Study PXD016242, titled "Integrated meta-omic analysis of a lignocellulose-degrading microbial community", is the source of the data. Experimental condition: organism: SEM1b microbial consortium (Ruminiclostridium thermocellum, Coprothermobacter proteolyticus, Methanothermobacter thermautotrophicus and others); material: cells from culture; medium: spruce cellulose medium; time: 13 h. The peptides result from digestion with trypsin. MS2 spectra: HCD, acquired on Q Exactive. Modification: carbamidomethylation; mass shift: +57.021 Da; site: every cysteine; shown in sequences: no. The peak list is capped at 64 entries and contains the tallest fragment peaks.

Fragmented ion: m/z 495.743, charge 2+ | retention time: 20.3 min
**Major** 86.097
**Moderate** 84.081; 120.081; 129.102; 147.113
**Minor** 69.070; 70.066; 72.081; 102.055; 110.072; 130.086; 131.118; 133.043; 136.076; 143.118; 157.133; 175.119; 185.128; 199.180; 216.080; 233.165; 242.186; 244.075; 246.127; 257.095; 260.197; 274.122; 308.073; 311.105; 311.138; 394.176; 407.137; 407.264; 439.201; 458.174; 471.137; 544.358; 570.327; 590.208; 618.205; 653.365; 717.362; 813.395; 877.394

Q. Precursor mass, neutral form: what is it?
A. M = (m/z − 1.00728) × 2 = 989.471 Da.

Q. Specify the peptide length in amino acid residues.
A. It contains 7 residues.

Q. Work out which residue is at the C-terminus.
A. K, lysine.

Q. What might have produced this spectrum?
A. ICM(ox)YFLK
Match probability: 99%

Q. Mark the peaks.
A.
147.113  y1
260.197  y2
407.264  y3
570.327  y4
717.362  y5
877.394  y6
439.201  y6^2
274.122  b2
129.102  y1-H2O
130.086  y1-NH3
242.186  y2-H2O
653.365  y5-CH4SO
813.395  y6-CH4SO
246.127  a2
308.073  internal CM(ox)
311.105  internal M(ox)Y
311.138  internal YF
458.174  internal M(ox)YF
471.137  internal CM(ox)Y
618.205  internal CM(ox)YF
84.081  imm. K-NH3
86.097  imm. L/I
120.081  imm. F
133.043  imm. C(cam)
136.076  imm. Y